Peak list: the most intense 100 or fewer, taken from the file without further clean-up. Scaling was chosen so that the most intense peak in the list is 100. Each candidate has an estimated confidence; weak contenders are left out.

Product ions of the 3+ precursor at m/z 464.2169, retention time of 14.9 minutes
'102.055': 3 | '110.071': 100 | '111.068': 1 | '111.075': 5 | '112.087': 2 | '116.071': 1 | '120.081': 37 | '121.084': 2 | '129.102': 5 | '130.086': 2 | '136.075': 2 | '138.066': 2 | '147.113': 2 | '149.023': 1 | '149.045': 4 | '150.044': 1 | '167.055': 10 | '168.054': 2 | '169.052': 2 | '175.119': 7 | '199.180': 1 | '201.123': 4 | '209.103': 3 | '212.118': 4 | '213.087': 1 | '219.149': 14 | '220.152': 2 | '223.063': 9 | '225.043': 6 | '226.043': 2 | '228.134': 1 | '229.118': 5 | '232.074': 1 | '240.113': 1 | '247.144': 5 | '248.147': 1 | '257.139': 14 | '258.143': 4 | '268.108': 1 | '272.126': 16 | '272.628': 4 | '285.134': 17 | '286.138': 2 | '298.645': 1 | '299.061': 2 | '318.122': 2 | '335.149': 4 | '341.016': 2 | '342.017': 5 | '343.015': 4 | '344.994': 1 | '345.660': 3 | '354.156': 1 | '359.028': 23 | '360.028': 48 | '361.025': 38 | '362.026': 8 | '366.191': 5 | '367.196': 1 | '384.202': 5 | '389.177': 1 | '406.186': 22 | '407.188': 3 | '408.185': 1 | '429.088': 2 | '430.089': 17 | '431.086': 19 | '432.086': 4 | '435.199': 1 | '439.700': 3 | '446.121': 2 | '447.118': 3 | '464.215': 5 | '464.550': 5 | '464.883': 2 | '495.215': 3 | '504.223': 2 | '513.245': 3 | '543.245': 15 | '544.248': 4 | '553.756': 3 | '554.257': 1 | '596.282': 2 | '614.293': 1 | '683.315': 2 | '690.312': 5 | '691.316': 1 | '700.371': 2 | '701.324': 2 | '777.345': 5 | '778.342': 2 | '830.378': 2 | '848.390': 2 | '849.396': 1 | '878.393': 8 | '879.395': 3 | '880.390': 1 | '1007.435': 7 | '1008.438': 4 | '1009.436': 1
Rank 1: HFVETSFHAC(cam)R (confident)
Elemental formula: C61H87N19O17S; Calculated monoisotopic mass: 1389.6248 Da; Bond coverage: 9 of 10; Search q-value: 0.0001; Measured neutral mass: 1389.629 Da; Order not shown by the fragments: H1-F2
Peak annotations:
immonium E 102.055
immonium H 110.071
immonium H isotope 111.075
immonium R-NH3 112.087
immonium F 120.081
immonium F isotope 121.084
y1 175.119
int. VE-CO 201.123
int. HA 209.103
int. FV-CO 219.149
int. FV-CO isotope 220.152
int. VE 229.118
int. AC(cam) 232.074
int. FV 247.144
int. FV isotope 248.147
a2 257.139
a2 isotope 258.143
y4²⁺ 272.126
y4²⁺ isotope 272.628
b2 285.134
b2 isotope 286.138
b5-H2O²⁺ 298.645
y2-NH3 318.122
y2 335.149
y5²⁺ 345.660
b3-H2O 366.191
b3-H2O isotope 367.196
b3 384.202
y6²⁺ 389.177
y3 406.186
y3 isotope 407.188
y7²⁺ 439.700
precursor³⁺ 464.215
precursor³⁺ isotope 464.550
precursor³⁺ 2nd isotope 464.883
y8-H2O²⁺ 495.215
y8²⁺ 504.223
b4 513.245
y4 543.245
y4 isotope 544.248
y9²⁺ 553.756
y9²⁺ isotope 554.257
b5-H2O 596.282
b5 614.293
b6-H2O 683.315
y5 690.312
y5 isotope 691.316
b6 701.324
y6 777.345
y6 isotope 778.342
b7-H2O 830.378
b7 848.390
b7 isotope 849.396
y7 878.393
y7 isotope 879.395
y7 2nd isotope 880.390
y8 1007.435
y8 isotope 1008.438
y8 2nd isotope 1009.436

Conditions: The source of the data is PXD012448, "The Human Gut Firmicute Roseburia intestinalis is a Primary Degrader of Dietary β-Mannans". Sample source (organism): Roseburia intestinalis L1-82. Experimental condition: strain: L1-82; genome: PRJNA30005; medium: YCFA with 0.5% glucose; time: mid-exponential phase. The proteins had been digested by trypsin. For these measurements the instrument was Q Exactive and fragmentation was done by HCD.